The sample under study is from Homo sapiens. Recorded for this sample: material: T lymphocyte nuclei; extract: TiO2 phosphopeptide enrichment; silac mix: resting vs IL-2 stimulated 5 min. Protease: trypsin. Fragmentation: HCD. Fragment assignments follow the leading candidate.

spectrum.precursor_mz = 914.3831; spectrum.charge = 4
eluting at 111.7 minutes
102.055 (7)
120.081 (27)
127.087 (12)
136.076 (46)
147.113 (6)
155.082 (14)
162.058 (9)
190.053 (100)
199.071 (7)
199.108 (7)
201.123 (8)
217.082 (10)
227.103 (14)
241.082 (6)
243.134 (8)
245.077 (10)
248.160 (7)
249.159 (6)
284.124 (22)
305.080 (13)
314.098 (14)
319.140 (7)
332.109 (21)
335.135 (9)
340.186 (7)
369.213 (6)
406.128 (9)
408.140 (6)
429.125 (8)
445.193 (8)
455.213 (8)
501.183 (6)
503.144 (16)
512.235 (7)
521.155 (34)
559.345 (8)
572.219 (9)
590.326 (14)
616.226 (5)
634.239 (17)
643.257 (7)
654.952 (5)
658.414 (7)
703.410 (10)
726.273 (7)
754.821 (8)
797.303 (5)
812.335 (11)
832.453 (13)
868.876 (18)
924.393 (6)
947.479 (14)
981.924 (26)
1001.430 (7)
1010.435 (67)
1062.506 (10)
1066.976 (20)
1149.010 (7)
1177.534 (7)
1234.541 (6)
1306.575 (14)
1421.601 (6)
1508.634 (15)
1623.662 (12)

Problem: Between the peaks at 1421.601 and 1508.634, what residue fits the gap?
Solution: A residue mass of 87.032, that of serine (S), matches the observed gap of 87.033.

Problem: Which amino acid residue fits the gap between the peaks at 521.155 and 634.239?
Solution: The gap amounts to 113.084; the matching residue is leucine or isoleucine (L/I) at residue mass 113.084.

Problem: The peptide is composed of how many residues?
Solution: 31 residues.

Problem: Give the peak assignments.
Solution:
- imm. E, 102.055
- imm. F, 120.081
- internal-GP-CO, 127.087
- imm. Y, 136.076
- y1, 147.113
- internal-GP, 155.082
- a1, 162.058
- b1, 190.053
- internal-DT-H2O, 199.071
- internal-PE-CO, 199.108
- internal-DT, 217.082
- internal-PE, 227.103
- b2-CH4SO, 241.082
- internal-EL, 243.134
- internal-DE, 245.077
- y2, 248.160
- internal-GPE, 284.124
- b2, 305.080
- internal-DTD-H2O, 314.098
- internal-FGN, 319.140
- internal-DTD, 332.109
- internal-GNY, 335.135
- internal-PEL, 340.186
- b3, 406.128
- internal-YDE, 408.140
- internal-DTDL, 445.193
- internal-PELD, 455.213
- b4-H2O, 503.144
- b4, 521.155
- y5, 590.326
- b5-H2O, 616.226
- b5, 634.239
- y17^3, 654.952
- y6, 703.410
- y13^2, 754.821
- b6, 797.303
- y14^2, 812.335
- y7, 832.453
- y15^2, 868.876
- y16-H2O^2, 924.393
- y8, 947.479
- y17^2, 981.924
- y18-H2O^2, 1001.430
- y18^2, 1010.435
- y9, 1062.506
- y19^2, 1066.976
- y10, 1177.534
- y11, 1306.575
- y12, 1421.601
- y13, 1508.634
- y14, 1623.662

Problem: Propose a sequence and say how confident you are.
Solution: (ac)-M(ox)DTDLYDEFGNYIGPELDSDEDDDELGRETK - 0.99

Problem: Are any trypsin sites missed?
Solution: The missed-cleavage count is 1, with no cut after R28.

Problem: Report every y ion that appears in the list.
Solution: y1, y2, y5, y6, y7, y8, y9, y10, y11, y12, y13, y14, y15, y17, y18 and y19.